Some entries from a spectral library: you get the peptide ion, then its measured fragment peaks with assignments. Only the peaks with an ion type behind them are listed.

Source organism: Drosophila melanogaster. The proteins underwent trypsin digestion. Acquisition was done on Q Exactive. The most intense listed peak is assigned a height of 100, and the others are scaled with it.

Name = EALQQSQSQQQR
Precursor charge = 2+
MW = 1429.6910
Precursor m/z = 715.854
#mz|RelativeIntensity|annotation
101.071|7|immonium Q
173.092|8|a2
175.119|14|y1
183.077|6|b2-H2O
201.087|28|b2
242.150|27|int LQ
257.123|9|int QQ
296.161|13|b3-H2O
303.178|15|y2
313.186|10|int ALQ
314.171|11|b3
370.211|4|int LQQ
424.222|5|b4-H2O
431.240|17|y3
552.273|3|b5-H2O
559.292|11|y4
639.314|3|b6-H2O
646.327|52|y5
757.364|3|y6-NH3
774.387|29|y6
844.395|3|y7-NH3
861.417|100|y7
972.448|19|y8-NH3
989.477|69|y8
1099.518|37|y9-H2O
1117.534|14|y9
1118.528|17|y9 M+1
$$$$
Posterior probability: 0.99

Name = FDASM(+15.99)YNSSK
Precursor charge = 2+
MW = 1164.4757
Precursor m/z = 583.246
#mz|RelativeIntensity|annotation
120.081|100|immonium F
129.103|8|y1-H2O
130.087|4|y1-NH3
136.077|3|immonium Y
147.113|6|y1
159.078|2|int AS
234.145|5|y2
235.108|29|a2
263.103|41|b2
435.220|6|y4
598.279|12|y5
745.316|16|y6
768.348|5|y7-CH4SO
832.353|10|y7
839.389|24|y8-CH4SO
903.386|20|y8
$$$$
Posterior probability: 0.99